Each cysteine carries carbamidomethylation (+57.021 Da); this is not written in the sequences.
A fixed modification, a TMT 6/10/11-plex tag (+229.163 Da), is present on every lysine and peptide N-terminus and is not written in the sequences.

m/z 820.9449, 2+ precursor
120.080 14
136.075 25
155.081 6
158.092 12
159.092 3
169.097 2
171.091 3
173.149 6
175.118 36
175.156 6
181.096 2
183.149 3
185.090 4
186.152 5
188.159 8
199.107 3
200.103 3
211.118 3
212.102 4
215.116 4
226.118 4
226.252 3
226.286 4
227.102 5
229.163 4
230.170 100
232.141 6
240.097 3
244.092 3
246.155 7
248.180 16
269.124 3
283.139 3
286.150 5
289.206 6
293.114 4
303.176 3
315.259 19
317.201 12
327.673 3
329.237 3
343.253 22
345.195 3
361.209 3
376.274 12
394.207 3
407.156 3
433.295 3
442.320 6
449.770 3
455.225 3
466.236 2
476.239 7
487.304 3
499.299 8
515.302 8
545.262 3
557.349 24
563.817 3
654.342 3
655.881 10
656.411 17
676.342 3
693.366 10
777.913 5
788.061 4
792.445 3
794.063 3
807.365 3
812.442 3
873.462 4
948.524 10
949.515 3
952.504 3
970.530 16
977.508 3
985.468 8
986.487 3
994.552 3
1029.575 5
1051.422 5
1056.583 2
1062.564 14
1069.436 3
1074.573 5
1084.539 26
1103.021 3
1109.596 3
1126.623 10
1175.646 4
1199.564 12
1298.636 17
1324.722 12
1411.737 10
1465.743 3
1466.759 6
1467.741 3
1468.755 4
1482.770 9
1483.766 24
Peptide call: IVDVYENLYAGR [near certain]
Molecular formula: C72[13C]4H118N17[15N]O22
Precursor error: -1.2 ppm
Matched intensity: 50%
Cleavages seen: 10 of 11
Taxon: Homo sapiens
Precursor neutral mass: 1639.875 Da
Peak annotations: y1 175.118 | y2 232.141 | y3 303.176 | y4 466.236 | y6 693.366 | y8 985.468 | y9 1084.539 | y10 1199.564 | y11 1298.636 | b1 343.253 | b2 442.320 | b3 557.349 | b4 656.411 | b6 948.524 | b7 1062.564 | b8 1175.646 | b11 1466.759 | y1-NH3 158.092 | y2-NH3 215.116 | y3-NH3 286.150 | y6-NH3 676.342 | a1 315.259 | internal-YEN 407.156 | Y immonium 136.075 | intact tag 230.170

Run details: Material from Homo sapiens was analysed. Conditions of this sample: strain: SaOS-2; material: osteosarcoma cells; tmt mix: MST4 overexpression and empty vector control, three replicates each. Digestion of the proteins employed trypsin. Instrument and fragmentation method: Orbitrap Fusion, HCD.